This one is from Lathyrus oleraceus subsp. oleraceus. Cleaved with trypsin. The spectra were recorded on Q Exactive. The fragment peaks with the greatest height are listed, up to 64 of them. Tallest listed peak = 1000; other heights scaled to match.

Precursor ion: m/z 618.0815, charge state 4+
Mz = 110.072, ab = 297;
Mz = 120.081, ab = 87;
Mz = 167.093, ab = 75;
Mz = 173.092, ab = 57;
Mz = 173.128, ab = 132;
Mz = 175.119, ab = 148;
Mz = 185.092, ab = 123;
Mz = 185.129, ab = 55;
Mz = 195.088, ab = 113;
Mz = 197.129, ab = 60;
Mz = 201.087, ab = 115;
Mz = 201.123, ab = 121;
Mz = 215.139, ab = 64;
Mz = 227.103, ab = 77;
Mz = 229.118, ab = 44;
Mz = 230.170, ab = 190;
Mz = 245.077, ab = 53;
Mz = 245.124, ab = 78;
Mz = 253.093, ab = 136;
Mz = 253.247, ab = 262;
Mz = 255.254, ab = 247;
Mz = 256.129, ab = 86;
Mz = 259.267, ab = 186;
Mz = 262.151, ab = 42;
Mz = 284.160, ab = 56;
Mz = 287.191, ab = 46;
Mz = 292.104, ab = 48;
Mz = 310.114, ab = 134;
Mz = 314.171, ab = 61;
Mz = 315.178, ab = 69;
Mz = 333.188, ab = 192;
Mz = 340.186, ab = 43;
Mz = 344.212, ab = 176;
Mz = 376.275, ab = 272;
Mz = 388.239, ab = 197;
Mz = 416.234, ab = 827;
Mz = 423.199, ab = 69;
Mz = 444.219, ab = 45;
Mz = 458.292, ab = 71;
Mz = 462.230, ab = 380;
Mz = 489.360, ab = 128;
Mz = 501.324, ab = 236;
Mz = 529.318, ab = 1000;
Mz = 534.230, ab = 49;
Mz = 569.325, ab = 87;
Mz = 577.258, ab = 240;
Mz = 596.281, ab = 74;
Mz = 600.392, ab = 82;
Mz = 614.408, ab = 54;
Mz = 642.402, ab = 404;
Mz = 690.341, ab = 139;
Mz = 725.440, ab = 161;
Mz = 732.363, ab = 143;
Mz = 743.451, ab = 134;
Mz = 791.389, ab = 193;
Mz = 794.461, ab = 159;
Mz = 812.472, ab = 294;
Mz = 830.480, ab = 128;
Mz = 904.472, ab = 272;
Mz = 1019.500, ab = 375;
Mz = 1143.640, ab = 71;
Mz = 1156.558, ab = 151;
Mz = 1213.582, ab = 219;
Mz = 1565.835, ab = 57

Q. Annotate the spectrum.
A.
110.07 → Imm-H
167.09 → internal-GH-CO
173.09 → internal-AE-CO
173.13 → internal-SL-CO
175.12 → y1
185.13 → internal-LA
195.09 → internal-GH
197.13 → internal-LT-H2O
201.09 → internal-AE
201.12 → internal-SL
215.14 → internal-LT
229.12 → internal-DL
230.17 → cleaved tag
245.08 → internal-DE
245.12 → y2-NH3
253.09 → internal-HD
262.15 → y2
287.19 → b1
310.11 → internal-GHD
314.17 → internal-LAE
315.18 → y3-H2O
333.19 → y3
388.24 → a2
416.23 → b2
423.20 → internal-LGHD
444.22 → y4-H2O
462.23 → y4
501.32 → a3
529.32 → b3
577.26 → y5
614.41 → a4
642.40 → b4
690.34 → y6
725.44 → b5-H2O
743.45 → b5
791.39 → y7
812.47 → b6-H2O
830.48 → b6
904.47 → y8
1019.50 → y9
1143.64 → b9
1156.56 → y10
1213.58 → y11
1565.84 → b13

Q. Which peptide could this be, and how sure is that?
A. [+229.1629]-GEILTSLAELGHDLTLDEASR
Probability correct: 0.99
Not ruled out: none in contention

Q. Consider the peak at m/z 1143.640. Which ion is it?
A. The annotation at m/z 1143.640 is b9, which stands for the first 9 residues (GEILTSLAE), charge 1+.